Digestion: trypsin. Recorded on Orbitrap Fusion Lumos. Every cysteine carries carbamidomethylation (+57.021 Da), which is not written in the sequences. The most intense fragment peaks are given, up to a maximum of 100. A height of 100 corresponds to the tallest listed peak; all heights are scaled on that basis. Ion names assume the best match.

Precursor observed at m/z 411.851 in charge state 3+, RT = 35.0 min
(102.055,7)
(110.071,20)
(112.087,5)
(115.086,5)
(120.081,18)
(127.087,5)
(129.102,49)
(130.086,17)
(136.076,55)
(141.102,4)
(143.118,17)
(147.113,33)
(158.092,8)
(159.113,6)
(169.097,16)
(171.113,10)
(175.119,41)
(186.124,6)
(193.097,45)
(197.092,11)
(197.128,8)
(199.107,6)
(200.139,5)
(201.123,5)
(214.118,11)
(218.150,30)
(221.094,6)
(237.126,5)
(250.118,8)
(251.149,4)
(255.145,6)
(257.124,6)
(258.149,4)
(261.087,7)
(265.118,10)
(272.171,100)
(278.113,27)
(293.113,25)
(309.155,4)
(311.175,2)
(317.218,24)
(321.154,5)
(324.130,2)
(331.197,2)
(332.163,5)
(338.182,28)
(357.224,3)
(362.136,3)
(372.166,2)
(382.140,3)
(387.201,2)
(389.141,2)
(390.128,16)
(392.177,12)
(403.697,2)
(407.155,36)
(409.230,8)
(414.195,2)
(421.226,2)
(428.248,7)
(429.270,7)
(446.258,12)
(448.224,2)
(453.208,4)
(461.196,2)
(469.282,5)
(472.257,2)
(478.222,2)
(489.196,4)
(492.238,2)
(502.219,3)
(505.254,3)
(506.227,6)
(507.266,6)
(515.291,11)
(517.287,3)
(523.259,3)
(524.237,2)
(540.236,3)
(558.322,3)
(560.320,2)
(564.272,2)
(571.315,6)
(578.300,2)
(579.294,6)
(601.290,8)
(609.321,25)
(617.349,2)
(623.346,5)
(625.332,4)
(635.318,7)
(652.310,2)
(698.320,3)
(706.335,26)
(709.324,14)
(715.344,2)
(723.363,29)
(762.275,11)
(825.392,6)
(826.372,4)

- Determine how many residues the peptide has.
  Peptide length = 10 residues.

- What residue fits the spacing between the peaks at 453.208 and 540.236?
  Gap: 87.028 | Match: serine (S) | Residue mass: 87.032

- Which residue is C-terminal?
  Arginine, i.e. R.

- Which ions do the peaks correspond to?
  175.119 y(1) +R | 338.182 y(2) +Y | 453.208 y(3) +D | 540.236 y(4) +S | 492.238 b(4) | 158.092 y(1)-NH3 | 321.154 y(2)-NH3 | 112.087 imm(R-NH3) | 120.081 imm(F) | 136.076 imm(Y)

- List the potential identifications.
  TKFDDSSDYR 98%

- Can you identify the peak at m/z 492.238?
  mz=492.238; ion=b(4); description=the first 4 residues (TKFD), charge 1+

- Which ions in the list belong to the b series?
  b4.

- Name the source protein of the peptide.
  Succinate--CoA ligase [ADP-forming] subunit beta, mitochondrial (g.22201, A0A1B6FSU6, Cuerna arida), residues 260 to 269.